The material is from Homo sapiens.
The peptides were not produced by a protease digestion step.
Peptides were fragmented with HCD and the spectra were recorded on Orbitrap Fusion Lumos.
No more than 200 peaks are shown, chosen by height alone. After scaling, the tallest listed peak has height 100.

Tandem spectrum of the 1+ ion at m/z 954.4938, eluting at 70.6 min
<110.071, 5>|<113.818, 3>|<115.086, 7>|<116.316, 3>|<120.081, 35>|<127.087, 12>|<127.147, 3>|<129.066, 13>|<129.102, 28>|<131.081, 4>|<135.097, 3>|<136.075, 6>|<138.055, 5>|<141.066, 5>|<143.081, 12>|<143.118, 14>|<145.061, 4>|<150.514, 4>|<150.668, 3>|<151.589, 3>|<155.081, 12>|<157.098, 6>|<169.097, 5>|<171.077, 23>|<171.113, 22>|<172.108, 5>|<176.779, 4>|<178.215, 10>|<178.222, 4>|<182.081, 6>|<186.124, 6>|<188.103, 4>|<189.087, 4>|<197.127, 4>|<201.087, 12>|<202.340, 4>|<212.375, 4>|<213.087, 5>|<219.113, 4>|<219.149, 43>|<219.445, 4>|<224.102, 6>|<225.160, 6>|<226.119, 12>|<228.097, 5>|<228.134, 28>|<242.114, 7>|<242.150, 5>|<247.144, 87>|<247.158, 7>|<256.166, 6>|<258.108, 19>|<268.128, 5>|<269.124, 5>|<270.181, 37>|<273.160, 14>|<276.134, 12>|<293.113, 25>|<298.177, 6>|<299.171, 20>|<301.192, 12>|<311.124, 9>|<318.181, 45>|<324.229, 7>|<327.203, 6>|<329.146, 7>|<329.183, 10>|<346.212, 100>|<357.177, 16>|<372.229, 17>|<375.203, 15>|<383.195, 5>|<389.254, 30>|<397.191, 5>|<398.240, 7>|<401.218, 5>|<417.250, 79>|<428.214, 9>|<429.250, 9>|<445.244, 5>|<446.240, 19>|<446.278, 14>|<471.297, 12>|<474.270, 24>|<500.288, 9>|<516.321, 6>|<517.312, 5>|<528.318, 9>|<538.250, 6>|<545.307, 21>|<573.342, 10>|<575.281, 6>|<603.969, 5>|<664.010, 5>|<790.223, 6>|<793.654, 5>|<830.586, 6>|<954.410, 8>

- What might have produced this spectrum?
  1) FVVAVGAEY [firm]

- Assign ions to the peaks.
  182.081	y1 +Y
311.124	y2 +E
538.250	y5 +VGA
247.144	b2 +FV
346.212	b3 +V
417.250	b4 +A
516.321	b5 +V
573.342	b6 +G
293.113	y2-H2O
219.149	a2
389.254	a4
228.134	internal AVG
258.108	internal GAE
270.181	internal VVA
299.171	internal AVGA
327.203	internal VAVG
357.177	internal VGAE
120.081	imm. F
136.075	imm. Y